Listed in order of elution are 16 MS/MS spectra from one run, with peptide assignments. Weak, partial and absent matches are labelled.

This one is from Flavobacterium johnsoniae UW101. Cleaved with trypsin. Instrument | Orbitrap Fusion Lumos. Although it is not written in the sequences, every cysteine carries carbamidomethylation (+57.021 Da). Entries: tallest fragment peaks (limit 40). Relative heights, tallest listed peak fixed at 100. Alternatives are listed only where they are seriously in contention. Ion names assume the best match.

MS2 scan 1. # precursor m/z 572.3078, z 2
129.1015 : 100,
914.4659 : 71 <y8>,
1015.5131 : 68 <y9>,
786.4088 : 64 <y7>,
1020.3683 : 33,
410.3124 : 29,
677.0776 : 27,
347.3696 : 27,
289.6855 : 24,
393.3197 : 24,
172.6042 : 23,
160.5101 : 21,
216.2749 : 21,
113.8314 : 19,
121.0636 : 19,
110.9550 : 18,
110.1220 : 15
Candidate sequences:
1. KTQGPNEITR 90%
Modifications: none; Theoretical neutral mass: 1142.6044 Da; Explained intensity: 34%; Organism: Flavobacterium johnsoniae

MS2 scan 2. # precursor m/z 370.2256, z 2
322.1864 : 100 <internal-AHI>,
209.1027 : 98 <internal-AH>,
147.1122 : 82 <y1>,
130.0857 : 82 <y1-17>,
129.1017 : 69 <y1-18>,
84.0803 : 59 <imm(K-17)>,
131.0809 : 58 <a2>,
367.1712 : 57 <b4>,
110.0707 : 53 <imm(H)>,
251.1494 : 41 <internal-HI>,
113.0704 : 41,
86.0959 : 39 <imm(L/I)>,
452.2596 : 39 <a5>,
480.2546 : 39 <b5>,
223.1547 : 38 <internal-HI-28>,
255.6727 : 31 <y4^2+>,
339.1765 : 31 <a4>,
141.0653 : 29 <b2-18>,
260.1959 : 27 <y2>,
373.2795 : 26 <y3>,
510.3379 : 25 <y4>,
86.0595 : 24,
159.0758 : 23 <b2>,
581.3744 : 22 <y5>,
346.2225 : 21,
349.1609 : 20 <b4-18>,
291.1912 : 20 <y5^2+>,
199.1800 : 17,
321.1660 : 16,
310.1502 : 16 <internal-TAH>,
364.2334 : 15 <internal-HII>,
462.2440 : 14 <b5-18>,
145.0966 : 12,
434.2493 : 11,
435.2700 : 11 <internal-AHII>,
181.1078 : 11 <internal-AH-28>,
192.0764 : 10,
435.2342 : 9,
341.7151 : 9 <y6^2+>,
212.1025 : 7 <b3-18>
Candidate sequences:
1. GTAHIIK 95%
Modifications: none; Theoretical neutral mass: 738.4388 Da; Explained intensity: 88%; Organism: Flavobacterium johnsoniae

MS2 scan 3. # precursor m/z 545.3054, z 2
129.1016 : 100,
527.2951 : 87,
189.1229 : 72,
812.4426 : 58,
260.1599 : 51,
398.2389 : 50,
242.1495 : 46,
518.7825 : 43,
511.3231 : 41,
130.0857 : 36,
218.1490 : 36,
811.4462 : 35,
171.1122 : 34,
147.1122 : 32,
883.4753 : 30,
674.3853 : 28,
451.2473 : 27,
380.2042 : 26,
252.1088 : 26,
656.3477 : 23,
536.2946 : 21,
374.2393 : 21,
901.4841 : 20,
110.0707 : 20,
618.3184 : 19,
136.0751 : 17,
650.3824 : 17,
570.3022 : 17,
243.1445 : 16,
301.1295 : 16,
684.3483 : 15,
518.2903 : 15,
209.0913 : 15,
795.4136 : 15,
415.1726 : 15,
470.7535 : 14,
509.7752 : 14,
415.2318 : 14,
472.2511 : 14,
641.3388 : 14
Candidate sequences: no reliable match

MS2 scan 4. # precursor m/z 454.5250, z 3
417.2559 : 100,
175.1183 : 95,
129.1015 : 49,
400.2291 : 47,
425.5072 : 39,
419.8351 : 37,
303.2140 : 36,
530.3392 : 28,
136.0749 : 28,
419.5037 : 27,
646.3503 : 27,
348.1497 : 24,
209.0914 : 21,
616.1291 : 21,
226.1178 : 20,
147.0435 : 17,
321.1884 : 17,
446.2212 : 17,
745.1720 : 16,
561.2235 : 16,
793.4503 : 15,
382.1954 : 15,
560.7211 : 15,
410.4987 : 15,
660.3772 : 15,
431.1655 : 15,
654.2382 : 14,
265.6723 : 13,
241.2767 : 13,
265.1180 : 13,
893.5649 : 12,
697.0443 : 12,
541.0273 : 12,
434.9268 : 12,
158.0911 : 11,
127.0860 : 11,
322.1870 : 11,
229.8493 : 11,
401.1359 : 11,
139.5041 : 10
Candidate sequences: not identified

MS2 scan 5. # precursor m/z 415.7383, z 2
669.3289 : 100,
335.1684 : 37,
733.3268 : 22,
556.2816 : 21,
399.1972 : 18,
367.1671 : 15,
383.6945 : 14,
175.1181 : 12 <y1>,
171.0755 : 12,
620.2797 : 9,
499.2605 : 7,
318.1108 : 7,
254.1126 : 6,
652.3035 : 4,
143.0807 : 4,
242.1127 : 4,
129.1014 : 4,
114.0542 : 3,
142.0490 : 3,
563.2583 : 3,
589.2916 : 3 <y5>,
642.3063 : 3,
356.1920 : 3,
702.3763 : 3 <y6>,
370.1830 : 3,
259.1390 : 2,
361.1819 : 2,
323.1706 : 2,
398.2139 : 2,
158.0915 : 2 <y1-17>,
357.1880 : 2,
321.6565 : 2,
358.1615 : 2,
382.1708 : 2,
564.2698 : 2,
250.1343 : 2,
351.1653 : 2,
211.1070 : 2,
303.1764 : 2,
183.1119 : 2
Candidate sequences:
1. KIIADDR 45%

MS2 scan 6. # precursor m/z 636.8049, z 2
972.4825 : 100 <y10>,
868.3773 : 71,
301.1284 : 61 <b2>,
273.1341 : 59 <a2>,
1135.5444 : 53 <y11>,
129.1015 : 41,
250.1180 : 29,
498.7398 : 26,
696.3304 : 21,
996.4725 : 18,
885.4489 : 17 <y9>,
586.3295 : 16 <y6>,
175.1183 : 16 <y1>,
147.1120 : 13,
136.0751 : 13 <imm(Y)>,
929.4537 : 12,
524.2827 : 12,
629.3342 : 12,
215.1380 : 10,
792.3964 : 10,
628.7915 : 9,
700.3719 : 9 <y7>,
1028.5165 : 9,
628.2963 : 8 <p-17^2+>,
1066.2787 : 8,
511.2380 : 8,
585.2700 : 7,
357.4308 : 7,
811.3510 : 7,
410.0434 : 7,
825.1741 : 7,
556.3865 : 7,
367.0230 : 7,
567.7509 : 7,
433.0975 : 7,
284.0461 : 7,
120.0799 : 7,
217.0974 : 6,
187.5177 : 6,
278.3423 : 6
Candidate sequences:
1. HYSANNPGSGLR 95%
Modifications: none; Theoretical neutral mass: 1271.6007 Da; Explained intensity: 47%; Organism: Flavobacterium johnsoniae
Probable co-eluting peptide: NYKGDGDSVYR, charge 2, m/z 637.29; its peaks: 524.2827 y4 | 696.3304 y6 | 811.3510 y7 | 868.3773 y8 | 996.4725 y9

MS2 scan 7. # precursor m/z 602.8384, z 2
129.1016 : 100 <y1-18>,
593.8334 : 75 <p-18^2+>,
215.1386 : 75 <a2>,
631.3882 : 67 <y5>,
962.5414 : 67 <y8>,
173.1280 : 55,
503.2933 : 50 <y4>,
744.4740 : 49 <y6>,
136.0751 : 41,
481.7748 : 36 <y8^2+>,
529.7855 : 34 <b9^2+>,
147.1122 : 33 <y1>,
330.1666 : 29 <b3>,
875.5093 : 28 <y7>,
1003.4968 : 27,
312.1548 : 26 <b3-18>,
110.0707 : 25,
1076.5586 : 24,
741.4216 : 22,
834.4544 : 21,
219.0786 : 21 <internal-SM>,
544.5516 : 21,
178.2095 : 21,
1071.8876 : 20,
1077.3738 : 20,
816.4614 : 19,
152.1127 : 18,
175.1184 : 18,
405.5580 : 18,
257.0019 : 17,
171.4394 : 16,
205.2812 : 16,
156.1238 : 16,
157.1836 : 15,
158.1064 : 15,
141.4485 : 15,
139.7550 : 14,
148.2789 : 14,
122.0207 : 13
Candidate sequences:
1. ELSMIKAERK 98%
Modifications: none; Theoretical neutral mass: 1203.6645 Da; Explained intensity: 57%; Organism: Flavobacterium johnsoniae

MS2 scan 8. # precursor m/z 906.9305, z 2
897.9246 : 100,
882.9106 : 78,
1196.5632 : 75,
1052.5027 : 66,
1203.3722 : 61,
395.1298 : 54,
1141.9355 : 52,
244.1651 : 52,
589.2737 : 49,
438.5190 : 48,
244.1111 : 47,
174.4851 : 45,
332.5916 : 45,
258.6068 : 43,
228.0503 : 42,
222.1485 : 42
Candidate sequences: unassigned

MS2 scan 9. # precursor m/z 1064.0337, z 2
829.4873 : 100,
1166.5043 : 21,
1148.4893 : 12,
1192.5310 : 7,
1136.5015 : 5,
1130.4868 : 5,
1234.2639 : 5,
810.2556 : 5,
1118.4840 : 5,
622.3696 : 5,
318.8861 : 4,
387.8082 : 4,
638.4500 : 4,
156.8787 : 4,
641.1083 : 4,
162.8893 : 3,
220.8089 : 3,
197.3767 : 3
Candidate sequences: unassigned

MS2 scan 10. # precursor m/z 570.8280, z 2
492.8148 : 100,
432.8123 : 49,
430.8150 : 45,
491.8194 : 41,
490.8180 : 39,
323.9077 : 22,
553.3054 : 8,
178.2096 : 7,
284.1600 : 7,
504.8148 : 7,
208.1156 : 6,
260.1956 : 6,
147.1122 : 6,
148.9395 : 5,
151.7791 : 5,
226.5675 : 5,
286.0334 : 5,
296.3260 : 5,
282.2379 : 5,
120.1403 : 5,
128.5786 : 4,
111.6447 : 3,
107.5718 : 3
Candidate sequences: unidentified

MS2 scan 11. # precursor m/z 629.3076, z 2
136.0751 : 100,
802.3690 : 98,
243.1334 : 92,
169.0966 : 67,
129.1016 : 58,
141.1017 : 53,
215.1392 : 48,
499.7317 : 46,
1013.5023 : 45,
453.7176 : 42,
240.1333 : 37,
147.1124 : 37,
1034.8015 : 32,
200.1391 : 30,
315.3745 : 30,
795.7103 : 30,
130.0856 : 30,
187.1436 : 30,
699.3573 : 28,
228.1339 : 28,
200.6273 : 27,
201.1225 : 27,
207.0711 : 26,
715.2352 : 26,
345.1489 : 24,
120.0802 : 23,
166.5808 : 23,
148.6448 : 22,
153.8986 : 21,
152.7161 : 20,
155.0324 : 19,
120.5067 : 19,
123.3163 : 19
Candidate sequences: unassigned

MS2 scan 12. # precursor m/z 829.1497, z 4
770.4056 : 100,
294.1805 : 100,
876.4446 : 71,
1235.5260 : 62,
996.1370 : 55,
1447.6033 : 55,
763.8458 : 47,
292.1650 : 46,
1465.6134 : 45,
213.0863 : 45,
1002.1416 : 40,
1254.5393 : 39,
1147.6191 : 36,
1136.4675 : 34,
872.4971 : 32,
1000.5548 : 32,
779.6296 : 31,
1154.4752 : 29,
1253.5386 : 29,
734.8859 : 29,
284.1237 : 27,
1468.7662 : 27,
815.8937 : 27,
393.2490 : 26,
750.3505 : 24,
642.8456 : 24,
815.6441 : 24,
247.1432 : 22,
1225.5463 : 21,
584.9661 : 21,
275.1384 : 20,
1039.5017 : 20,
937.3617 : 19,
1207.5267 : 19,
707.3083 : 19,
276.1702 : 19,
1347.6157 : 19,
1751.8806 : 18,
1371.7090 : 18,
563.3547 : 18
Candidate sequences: unidentified

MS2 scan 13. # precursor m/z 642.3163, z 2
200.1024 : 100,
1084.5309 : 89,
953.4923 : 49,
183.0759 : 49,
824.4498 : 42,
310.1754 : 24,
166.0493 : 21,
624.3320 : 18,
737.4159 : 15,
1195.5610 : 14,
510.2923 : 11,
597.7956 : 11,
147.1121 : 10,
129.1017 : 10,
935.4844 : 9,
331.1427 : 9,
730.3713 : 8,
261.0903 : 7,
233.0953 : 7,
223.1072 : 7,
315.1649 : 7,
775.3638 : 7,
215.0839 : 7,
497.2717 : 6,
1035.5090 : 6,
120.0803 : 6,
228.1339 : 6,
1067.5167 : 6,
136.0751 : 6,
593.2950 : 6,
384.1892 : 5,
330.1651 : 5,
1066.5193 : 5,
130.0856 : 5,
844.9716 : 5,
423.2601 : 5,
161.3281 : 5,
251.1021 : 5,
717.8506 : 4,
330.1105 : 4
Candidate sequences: unidentified

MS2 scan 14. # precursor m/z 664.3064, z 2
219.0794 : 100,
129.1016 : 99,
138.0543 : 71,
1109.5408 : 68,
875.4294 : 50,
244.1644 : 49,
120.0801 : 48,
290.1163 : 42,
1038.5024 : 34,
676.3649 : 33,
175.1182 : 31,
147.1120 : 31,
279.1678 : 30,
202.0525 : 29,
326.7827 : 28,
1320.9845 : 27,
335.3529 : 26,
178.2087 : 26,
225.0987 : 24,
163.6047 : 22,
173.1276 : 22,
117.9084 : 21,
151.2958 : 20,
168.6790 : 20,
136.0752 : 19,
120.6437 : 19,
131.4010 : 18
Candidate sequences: unknown

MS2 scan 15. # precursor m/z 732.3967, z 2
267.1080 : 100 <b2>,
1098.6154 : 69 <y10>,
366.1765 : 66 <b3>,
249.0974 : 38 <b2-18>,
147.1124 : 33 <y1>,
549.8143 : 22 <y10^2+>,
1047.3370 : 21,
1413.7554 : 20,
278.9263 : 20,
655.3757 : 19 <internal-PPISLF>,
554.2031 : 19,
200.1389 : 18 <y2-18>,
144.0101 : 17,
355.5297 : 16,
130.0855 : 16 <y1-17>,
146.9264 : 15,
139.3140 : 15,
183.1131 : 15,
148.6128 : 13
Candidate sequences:
1. EHVPPISLFPEAK 85%
Modifications: none; Theoretical neutral mass: 1462.7820 Da; Explained intensity: 69%; Organism: Flavobacterium johnsoniae

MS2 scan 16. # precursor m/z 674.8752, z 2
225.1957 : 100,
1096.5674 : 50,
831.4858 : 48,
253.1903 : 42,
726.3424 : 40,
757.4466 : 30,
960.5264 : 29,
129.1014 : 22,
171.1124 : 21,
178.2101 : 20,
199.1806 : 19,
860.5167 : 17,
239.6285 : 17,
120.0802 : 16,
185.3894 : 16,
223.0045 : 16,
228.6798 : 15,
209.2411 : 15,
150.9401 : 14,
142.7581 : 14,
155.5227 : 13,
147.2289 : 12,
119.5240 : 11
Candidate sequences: not identified